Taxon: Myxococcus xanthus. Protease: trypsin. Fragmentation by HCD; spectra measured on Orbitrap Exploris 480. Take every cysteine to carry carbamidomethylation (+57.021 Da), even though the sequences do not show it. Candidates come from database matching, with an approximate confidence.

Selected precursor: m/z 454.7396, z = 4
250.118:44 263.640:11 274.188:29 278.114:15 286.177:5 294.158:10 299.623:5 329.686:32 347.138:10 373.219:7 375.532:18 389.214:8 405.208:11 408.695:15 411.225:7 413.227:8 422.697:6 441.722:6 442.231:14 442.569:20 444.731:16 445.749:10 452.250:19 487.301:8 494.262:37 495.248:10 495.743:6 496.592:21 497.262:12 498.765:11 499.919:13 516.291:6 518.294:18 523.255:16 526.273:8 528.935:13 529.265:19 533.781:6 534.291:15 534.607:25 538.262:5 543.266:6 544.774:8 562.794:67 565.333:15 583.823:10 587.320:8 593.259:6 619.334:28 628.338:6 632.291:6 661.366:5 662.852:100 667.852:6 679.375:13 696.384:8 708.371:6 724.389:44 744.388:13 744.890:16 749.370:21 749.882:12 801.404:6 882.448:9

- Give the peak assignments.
  373.219 = y3 +PTR; 329.686 = y5++ +ER; 444.731 = y7++ +TE; 494.262 = y8++ +V; 562.794 = y9++ +H; 375.532 = y9+++; 619.334 = y10++ +I; 413.227 = y10+++; 662.852 = y11++ +S; 744.388 = y12++ +Y; 496.592 = y12+++; 801.404 = y13++ +N; 534.607 = y13+++; 744.890 = y12++ 13C

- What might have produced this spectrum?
  * TINYSIHVTEERPTR: 99%
Looks chimeric with: GHVALGEGLHDVR/3 at m/z 453.91, with 274.188 = y2; 294.158 = b3; 389.214 = y3; 526.273 = y4; 696.384 = y6; 882.448 = y8